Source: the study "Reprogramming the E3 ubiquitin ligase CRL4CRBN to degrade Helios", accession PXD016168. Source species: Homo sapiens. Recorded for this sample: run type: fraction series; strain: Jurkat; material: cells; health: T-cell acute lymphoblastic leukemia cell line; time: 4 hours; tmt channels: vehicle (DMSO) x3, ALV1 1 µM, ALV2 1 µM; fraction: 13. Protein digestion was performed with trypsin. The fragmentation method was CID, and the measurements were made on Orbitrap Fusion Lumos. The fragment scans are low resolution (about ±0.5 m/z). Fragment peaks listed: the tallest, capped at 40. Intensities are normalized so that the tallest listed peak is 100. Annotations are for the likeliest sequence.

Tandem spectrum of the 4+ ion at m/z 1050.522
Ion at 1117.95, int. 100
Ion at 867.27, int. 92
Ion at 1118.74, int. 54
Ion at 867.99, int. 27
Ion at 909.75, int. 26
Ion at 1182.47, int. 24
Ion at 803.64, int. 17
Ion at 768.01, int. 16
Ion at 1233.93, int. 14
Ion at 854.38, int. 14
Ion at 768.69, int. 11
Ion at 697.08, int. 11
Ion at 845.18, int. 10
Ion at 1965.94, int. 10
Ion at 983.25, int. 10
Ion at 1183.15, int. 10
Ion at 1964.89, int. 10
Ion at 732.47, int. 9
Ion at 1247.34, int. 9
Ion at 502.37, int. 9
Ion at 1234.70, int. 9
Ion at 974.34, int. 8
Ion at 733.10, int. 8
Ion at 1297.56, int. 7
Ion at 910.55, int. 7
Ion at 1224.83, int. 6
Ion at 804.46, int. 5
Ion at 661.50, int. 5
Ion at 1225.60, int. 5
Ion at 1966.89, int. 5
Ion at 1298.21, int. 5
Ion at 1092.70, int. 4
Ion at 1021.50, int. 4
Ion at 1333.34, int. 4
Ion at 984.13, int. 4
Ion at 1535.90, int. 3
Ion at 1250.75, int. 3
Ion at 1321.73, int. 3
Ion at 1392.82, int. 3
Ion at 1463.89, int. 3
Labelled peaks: nothing assigned
Ranked matches: not identified